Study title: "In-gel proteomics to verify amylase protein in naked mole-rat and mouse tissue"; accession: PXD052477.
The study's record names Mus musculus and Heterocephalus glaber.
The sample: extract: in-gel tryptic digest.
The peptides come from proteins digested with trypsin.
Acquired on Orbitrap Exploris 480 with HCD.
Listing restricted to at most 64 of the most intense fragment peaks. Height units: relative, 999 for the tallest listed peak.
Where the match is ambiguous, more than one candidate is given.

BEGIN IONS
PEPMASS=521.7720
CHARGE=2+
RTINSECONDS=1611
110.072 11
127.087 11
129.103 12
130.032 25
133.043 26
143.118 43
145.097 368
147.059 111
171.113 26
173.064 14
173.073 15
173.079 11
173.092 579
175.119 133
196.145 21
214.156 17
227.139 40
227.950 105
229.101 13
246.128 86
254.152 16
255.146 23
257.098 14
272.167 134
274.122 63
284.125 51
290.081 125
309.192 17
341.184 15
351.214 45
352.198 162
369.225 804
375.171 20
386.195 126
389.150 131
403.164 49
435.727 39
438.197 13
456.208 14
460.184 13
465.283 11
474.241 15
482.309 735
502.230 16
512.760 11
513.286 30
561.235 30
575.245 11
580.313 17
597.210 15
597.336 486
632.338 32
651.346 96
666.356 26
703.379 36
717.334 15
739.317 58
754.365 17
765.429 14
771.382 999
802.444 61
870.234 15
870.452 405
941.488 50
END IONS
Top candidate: TAIC(cam)DIPPR (very strong, 99%)
PTMs: carbamidomethylation on C4; Formula: C44H75N13O14S; Theoretical neutral mass: 1041.5277 Da; Share of listed intensity explained: 63%; Bond coverage: 6 of 8; Precursor neutral mass: 1041.529 Da; Residues whose order the peaks leave open: I3-C4
Annotated peaks:
y3 369.225
y4 482.309
b2 173.092
y5 597.336
y7 870.452
a2 145.097
y3-NH3 352.198
y1 175.119
internal-IC(cam)D 389.150
internal-IC(cam)-CO 246.128
internal-IC(cam) 274.122
y8 941.488
y3-H2O 351.214
y7^2 435.727
b5 561.235
imm(C(cam)) 133.043
y2-NH3 255.146
y5-NH3 580.313
internal-IC(cam)DI 502.230
internal-AIC(cam)D 460.184
y4-NH3 465.283